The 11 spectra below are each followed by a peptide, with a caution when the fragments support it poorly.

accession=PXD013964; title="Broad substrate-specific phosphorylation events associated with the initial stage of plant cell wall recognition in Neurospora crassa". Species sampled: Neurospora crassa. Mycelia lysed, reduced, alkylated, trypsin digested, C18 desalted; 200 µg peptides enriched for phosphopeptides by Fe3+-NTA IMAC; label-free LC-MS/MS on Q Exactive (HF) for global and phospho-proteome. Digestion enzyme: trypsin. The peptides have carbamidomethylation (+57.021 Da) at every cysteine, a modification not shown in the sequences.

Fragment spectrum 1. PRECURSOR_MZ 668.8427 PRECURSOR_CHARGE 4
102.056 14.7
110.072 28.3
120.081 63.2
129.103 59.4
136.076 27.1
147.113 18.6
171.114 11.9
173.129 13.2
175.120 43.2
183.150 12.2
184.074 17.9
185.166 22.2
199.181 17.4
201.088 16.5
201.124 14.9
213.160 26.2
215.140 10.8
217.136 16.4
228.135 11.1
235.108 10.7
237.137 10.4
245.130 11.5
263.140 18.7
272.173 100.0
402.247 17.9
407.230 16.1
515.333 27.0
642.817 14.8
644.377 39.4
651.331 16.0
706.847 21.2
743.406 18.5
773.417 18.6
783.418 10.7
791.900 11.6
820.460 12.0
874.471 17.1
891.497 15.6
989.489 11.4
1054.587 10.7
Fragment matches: 120.081 -> imm F, 175.120 -> y1, 644.377 -> y5, 110.072 -> imm H, 515.333 -> y4, 706.847 -> b12²⁺, 773.417 -> y6, 402.247 -> y3, 874.471 -> y7, 642.817 -> b11²⁺, 102.056 -> imm E, 791.900 -> b14²⁺, 989.489 -> y8
Peptide matches:
1. KSFAQLEDHIDQLGVDTEEINLR at M+2, good, 90%
Modifications: none
Share of listed intensity explained: 38%
Order not shown by the fragments: K1-D11, L13-G14, N21-L22

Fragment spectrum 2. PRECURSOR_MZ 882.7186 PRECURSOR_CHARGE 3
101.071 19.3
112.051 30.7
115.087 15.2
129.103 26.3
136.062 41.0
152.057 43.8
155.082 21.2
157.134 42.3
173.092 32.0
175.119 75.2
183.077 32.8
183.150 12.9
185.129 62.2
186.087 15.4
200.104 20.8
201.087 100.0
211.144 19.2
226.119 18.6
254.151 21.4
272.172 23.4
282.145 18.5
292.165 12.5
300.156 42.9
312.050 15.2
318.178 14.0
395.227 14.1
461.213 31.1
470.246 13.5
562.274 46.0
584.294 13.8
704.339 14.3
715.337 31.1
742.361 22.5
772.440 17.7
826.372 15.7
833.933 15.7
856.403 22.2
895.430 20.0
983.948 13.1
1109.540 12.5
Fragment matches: 201.087 -> b2, 175.119 -> y1, 300.156 -> b3, 183.077 -> b2-H2O, 173.092 -> a2, 742.361 -> y7, 856.403 -> y8, 101.071 -> imm Q, 282.145 -> b3-H2O, 395.227 -> b4-H2O, 584.294 -> y5, 470.246 -> y4, 1109.540 -> y11-H3PO4
Peptide matches:
1. EAVLANTQAGSS(ph)QTAS(ph)LNGTNGTHR at M+1, speculative, 25%
2. EAVLANT(ph)QAGSSQTAS(ph)LNGTNGTHR at M+1, speculative, 20%
3. EAVLANTQAGS(ph)SQTAS(ph)LNGTNGTHR at M+1, speculative, 20%
4. EAVLANTQAGSSQT(ph)AS(ph)LNGTNGTHR at M+1, speculative, 15%
The site of the modification is ambiguous.

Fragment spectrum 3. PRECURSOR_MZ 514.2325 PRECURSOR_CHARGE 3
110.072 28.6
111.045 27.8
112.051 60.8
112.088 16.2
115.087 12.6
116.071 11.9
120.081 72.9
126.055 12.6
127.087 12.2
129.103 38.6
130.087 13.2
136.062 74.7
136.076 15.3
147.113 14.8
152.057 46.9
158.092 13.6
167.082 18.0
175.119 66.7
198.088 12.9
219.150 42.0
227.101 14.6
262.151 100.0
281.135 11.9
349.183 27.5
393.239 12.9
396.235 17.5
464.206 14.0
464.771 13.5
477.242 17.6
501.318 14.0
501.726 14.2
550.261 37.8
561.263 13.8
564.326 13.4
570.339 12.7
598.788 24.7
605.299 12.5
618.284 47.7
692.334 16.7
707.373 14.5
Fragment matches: 262.151 -> y2, 175.119 -> y1, 618.284 -> y6, 349.183 -> y3, 112.088 -> imm R-NH3, 464.206 -> y4, 561.263 -> y5, 158.092 -> y1-NH3, 127.087 -> b2-NH3²⁺, 281.135 -> y5²⁺
Peptide matches:
1. RLSAGGNS(ph)VGPDSSR at M+1, tentative, 40%
2. RLS(ph)AGGN(deam)SVGPDSSR, speculative, 20%
3. RLS(ph)AGGNSVGPDSSR at M+1, speculative, 15%

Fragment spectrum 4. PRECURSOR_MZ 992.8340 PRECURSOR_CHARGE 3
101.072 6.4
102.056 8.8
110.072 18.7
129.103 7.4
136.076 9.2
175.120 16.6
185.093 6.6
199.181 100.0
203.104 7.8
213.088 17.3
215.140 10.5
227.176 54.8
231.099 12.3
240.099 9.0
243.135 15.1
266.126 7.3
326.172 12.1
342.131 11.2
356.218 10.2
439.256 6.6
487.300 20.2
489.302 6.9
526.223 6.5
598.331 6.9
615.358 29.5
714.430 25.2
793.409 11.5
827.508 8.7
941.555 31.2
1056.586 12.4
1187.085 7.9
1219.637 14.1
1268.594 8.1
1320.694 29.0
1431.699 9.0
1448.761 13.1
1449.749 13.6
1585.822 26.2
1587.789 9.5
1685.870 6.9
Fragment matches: 199.181 -> a2, 227.176 -> b2, 941.555 -> y9, 615.358 -> y6, 1320.694 -> y12, 1585.822 -> y14, 714.430 -> y7, 487.300 -> y5, 110.072 -> imm H, 213.088 -> int(ET-H2O), 175.120 -> y1, 243.135 -> int(LE), 1219.637 -> y11, 1448.761 -> y13, 1056.586 -> y10, 231.099 -> int(ET), 793.409 -> y14²⁺, 215.140 -> int(LE-CO), 356.218 -> b3, 136.076 -> imm Y, 1431.699 -> y25²⁺, 102.056 -> imm E, 827.508 -> y8, 1187.085 -> y21-NH3²⁺, 203.104 -> int(ET-CO), 266.126 -> int(HQ), 598.331 -> y6-NH3, 439.256 -> b4-H2O, 101.072 -> imm Q
Peptide matches:
1. LLETEQSNNVYVHQTYDNLVQGGVVR at M+1, good, 90%
Modifications: none
Share of listed intensity explained: 85%
Order not shown by the fragments: T4-V12, G22-V25

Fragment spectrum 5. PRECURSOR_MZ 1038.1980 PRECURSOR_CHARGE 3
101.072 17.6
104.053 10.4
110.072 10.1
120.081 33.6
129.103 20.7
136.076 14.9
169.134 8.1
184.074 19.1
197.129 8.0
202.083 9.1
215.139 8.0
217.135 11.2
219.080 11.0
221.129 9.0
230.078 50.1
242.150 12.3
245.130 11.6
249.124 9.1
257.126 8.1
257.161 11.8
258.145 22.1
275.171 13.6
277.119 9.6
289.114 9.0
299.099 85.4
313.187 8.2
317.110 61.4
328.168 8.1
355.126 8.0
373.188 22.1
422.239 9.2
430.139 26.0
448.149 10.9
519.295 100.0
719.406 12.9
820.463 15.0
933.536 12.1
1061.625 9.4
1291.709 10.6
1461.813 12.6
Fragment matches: 519.295 -> y4, 299.099 -> b3-H2O, 317.110 -> b3, 230.078 -> b2, 120.081 -> imm F, 430.139 -> b4-H2O, 373.188 -> int(PFQ), 258.145 -> y2-NH3, 129.103 -> y1-H2O, 101.072 -> imm Q, 820.463 -> y7, 275.171 -> y2, 719.406 -> y6, 1461.813 -> y13, 242.150 -> int(LGA), 933.536 -> y8, 257.161 -> y2-H2O, 245.130 -> int(ML), 217.135 -> int(ML-CO), 219.080 -> int(SM), 448.149 -> b4, 1291.709 -> y11, 104.053 -> imm M, 277.119 -> int(FE), 1061.625 -> y9, 422.239 -> y3, 202.083 -> a2, 249.124 -> int(TF), 289.114 -> a3, 221.129 -> int(TF-CO), 257.126 -> int(GAQ), 215.139 -> int(LT), 197.129 -> int(LT-H2O)
Peptide matches:
1. DNSMLTFEGAQSLGAQGITEKLTSLPFQK at M+1, good, 85%
Modifications: none
Share of listed intensity explained: 90%
Order not shown by the fragments: D1-N2, L5-Q16, G17-I18, T19-E20, S24-L25, Q28-K29

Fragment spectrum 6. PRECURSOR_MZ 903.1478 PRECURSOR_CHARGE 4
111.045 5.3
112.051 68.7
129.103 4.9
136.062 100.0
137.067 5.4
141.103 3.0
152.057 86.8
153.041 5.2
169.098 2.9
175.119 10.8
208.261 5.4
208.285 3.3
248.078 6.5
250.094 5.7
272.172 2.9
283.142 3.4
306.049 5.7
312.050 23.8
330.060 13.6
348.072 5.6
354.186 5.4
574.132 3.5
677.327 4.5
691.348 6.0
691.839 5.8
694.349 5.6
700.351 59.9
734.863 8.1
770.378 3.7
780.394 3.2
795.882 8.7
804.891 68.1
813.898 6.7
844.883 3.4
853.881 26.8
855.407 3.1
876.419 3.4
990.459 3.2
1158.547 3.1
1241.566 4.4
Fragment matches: 175.119 -> y1, 354.186 -> b3-H2O, 677.327 -> y6, 1241.566 -> y26²⁺, 876.419 -> y9, 990.459 -> y10, 1158.547 -> y12
Peptide matches:
1. RNTGGSGSASAT(ph)PGNGDENRGTGPATPANAGATANTDR at M+1, speculative, 25%
2. RNTGGSGSAS(ph)ATPGNGDENRGTGPATPANAGATANTDR at M+1, speculative, 10%
3. RNTGGSGS(ph)ASATPGNGDENRGTGPATPANAGATANTDR at M+1, speculative, 5%
4. RNTGGS(ph)GSASATPGNGDENRGTGPATPANAGATANTDR at M+1, speculative, 5%
The site of the modification is ambiguous.

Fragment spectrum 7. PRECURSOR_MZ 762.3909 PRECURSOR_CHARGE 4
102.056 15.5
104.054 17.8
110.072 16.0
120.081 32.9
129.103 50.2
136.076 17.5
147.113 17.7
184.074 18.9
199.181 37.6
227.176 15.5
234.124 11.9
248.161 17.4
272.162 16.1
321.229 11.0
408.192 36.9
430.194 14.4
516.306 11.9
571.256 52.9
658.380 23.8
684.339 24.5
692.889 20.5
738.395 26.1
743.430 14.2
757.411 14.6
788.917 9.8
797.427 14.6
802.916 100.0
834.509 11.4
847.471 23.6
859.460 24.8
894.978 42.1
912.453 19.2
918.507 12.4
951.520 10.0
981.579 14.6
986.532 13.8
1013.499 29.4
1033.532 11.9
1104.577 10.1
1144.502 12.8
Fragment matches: 802.916 -> b17²⁺, 571.256 -> y4, 129.103 -> y1-H2O, 894.978 -> b19²⁺, 199.181 -> int(II-CO), 408.192 -> y3, 1013.499 -> y8, 738.395 -> b16²⁺, 859.460 -> b18²⁺, 684.339 -> y5, 658.380 -> b15²⁺, 912.453 -> y7, 104.054 -> imm M, 147.113 -> y1, 136.076 -> imm Y, 248.161 -> y2, 110.072 -> imm H, 102.056 -> imm E, 227.176 -> int(II), 797.427 -> y6, 516.306 -> b11²⁺, 321.229 -> b3-H2O, 951.520 -> b20²⁺
Peptide matches:
1. KPIIGAVSGHALGGGCELALMTDIIYCTK at M+1, firm, 99%
Modifications: only the fixed ones
Share of listed intensity explained: 71%
Order not shown by the fragments: K1-A11, L12-G15

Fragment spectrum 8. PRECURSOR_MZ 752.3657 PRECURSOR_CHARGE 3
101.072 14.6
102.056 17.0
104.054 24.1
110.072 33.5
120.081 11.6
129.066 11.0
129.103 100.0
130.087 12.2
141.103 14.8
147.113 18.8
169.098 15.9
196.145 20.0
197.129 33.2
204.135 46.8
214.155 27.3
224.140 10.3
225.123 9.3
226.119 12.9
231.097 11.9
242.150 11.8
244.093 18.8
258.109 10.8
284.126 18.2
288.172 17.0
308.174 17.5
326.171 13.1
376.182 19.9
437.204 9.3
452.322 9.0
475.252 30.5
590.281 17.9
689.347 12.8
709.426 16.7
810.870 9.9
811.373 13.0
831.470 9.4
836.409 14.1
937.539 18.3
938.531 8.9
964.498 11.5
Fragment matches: 129.103 -> y1-H2O, 204.135 -> y2, 475.252 -> y5, 214.155 -> a2, 104.054 -> imm M, 376.182 -> y4, 147.113 -> y1, 590.281 -> y6, 102.056 -> imm E, 101.072 -> a1, 836.409 -> y8, 326.171 -> b3-NH3, 689.347 -> y7, 130.087 -> y1-NH3, 231.097 -> int(TE), 242.150 -> b2, 120.081 -> imm F, 964.498 -> y9, 258.109 -> int(EQ), 224.140 -> b2-H2O, 225.123 -> b2-NH3
Peptide matches:
1. QLTEADKEQMDKFVDVGDGK at M+2, good, 90%
Modifications: none
Share of listed intensity explained: 59%
Order not shown by the fragments: Q1-L2, T3-D11, G17-D18

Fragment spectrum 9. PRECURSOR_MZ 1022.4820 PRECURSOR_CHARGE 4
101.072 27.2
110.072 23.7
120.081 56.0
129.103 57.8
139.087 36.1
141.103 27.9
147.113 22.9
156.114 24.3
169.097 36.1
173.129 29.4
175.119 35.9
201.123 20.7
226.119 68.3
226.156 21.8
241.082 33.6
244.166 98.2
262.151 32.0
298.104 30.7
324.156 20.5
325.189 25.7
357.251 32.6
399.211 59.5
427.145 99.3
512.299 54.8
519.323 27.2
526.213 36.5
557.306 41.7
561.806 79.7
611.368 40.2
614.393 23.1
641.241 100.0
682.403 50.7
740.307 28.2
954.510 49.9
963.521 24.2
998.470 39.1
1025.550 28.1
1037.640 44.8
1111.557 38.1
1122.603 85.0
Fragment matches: 244.166 -> y2, 129.103 -> y1-H2O, 120.081 -> imm F, 1037.640 -> y9, 998.470 -> b8, 1111.557 -> b9, 101.072 -> imm Q, 519.323 -> y9²⁺, 325.189 -> b3-H2O, 110.072 -> imm H, 614.393 -> y5, 147.113 -> y1, 226.156 -> y2-H2O, 324.156 -> int(PPE)
Peptide matches:
1. TLQHENFQLPPEAEGLES(ph)TATSSGDDDVPQVVIEKPK at M+1, speculative, 20%
2. TLQHENFQLPPEAEGLEST(ph)ATSSGDDDVPQVVIEKPK at M+1, speculative, 10%
3. TLQHENFQLPPEAEGLESTATS(ph)SGDDDVPQVVIEKPK at M+1, speculative, 10%
4. TLQHENFQLPPEAEGLESTATSS(ph)GDDDVPQVVIEKPK at M+1, speculative, 5%
The site of the modification is ambiguous.

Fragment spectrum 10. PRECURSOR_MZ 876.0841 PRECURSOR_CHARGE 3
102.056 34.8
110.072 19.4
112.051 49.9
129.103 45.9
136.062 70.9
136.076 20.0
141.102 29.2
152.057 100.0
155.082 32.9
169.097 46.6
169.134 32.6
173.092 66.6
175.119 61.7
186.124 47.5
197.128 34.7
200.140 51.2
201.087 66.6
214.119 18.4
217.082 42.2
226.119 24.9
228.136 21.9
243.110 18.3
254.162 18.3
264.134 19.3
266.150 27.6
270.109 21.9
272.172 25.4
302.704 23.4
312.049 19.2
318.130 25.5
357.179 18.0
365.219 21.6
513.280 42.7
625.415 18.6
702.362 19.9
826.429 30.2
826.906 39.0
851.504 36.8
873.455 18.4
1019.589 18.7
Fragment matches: 173.092 -> a2, 201.087 -> b2, 129.103 -> y1-H2O, 851.504 -> y8, 102.056 -> imm E, 270.109 -> b3-H2O, 1019.589 -> y10, 625.415 -> y6
Peptide matches:
1. AESETPAPVVEAEES(ph)PAPEGPPVKK at M+1, tentative, 45%
2. AESET(ph)PAPVVEAEESPAPEGPPVKK at M+1, speculative, 10%
The site of the modification is ambiguous.

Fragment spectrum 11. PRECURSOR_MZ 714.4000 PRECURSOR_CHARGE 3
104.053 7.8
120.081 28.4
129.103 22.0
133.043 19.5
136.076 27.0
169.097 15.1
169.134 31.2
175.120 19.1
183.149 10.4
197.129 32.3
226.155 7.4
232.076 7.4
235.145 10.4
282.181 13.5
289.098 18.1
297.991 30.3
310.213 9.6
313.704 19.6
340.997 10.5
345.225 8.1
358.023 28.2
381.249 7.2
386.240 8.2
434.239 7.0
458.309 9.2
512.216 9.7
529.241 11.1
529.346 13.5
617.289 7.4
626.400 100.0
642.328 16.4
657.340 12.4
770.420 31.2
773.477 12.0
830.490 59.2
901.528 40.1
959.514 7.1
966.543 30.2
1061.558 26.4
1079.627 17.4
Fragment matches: 626.400 -> y6, 830.490 -> y8, 901.528 -> y9, 197.129 -> int(PV), 770.420 -> b7, 169.134 -> int(PV-CO), 966.543 -> b9, 120.081 -> imm F, 136.076 -> imm Y, 1061.558 -> y10, 313.704 -> y6²⁺, 133.043 -> imm C(cam), 175.120 -> y1, 289.098 -> int(CAG), 1079.627 -> b10, 642.328 -> int(PGPNYI), 169.097 -> int(PA), 529.346 -> y5, 282.181 -> int(PAI), 657.340 -> b6, 529.241 -> int(PGPNY), 310.213 -> int(IPV), 458.309 -> y4, 345.225 -> y3, 232.076 -> int(CA), 226.155 -> b2, 381.249 -> int(PAIV), 434.239 -> b8²⁺
Peptide matches:
1. KPGPNYIPVLCAGFPAIVAR at M+1, firm, 99%
Modifications: only the fixed ones
Share of listed intensity explained: 80%
Order not shown by the fragments: K1-P2, G3-Y6, G13-F14, V18-A19